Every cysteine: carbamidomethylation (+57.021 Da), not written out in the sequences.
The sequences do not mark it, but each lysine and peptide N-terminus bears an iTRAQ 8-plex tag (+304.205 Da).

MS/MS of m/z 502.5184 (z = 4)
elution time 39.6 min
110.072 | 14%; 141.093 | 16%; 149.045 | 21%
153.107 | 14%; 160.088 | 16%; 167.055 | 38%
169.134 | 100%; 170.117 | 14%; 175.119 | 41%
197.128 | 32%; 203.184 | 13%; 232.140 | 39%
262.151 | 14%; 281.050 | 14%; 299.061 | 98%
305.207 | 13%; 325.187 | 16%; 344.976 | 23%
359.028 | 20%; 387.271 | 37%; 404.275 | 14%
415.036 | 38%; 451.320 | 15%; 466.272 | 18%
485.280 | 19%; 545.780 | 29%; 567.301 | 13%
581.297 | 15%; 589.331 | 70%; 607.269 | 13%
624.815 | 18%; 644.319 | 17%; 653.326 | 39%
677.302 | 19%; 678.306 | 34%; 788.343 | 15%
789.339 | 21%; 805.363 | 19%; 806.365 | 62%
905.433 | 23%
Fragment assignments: y1 175.119 | y3 387.271 | y4-NH3 485.280 | b7 2+ 545.780 | b8 2+ 581.297 | y5 589.331 | b9 2+ 624.815 | b10-H2O 2+ 644.319 | b10 2+ 653.326
Match: WGRPSDSASGISDVLR (0.90)
Theoretical neutral mass: 2006.0488 Da; Error: -2.1 ppm; Cleavages seen: 7 of 15; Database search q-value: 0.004; Precursor neutral mass: 2006.044 Da; Termini: one end was not made by the enzyme

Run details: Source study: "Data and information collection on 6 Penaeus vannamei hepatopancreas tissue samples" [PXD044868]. Sample organism: Penaeus vannamei. Conditions of this sample: material: hepatopancreas; treatment: white spot syndrome virus infection; time: 12 h post infection. Protein digestion was performed with trypsin. Spectra from Q Exactive HF.